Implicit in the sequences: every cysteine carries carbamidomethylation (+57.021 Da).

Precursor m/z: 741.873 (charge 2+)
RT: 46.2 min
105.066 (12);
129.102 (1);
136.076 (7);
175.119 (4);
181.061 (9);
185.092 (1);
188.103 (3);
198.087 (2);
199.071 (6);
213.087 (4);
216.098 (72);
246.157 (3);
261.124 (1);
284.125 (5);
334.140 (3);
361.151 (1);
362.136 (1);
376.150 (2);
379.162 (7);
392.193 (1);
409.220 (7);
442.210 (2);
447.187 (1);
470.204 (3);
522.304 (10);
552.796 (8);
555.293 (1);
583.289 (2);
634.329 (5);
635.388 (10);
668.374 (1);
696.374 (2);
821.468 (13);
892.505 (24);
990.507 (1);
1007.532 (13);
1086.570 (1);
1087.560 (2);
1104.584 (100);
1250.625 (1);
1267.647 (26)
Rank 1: SQYPDAWLLYAR (0.99)
Intensity explained: 92%
Bond coverage: 10 of 11
Neutral mass: 1481.731 Da
Order taken from the database: S1-Q2
Peak identities: 136.076 (Y immonium) | 175.119 (y1) | 185.092 (int. PD-CO) | 188.103 (a2) | 198.087 (b2-H2O) | 199.071 (b2-NH3) | 213.087 (int. PD) | 216.098 (b2) | 246.157 (y2) | 261.124 (int. YP) | 284.125 (int. PDA) | 361.151 (b3-H2O) | 362.136 (b3-NH3) | 376.150 (int. YPD) | 379.162 (b3) | 392.193 (y3-NH3) | 409.220 (y3) | 447.187 (int. YPDA) | 470.204 (int. PDAW) | 522.304 (y4) | 552.796 (y9++) | 583.289 (int. PDAWL) | 634.329 (y10++) | 635.388 (y5) | 696.374 (int. PDAWLL) | 821.468 (y6) | 892.505 (y7) | 990.507 (y8-NH3) | 1007.532 (y8) | 1086.570 (y9-H2O) | 1087.560 (y9-NH3) | 1104.584 (y9) | 1250.625 (y10-NH3) | 1267.647 (y10)

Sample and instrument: Organism(s): Prevotella intermedia ATCC 25611 = DSM 20706. Recorded for this sample: strain: ATCC 25611. Proteins were subjected to digestion with trypsin. These spectra were measured on Orbitrap Fusion Lumos.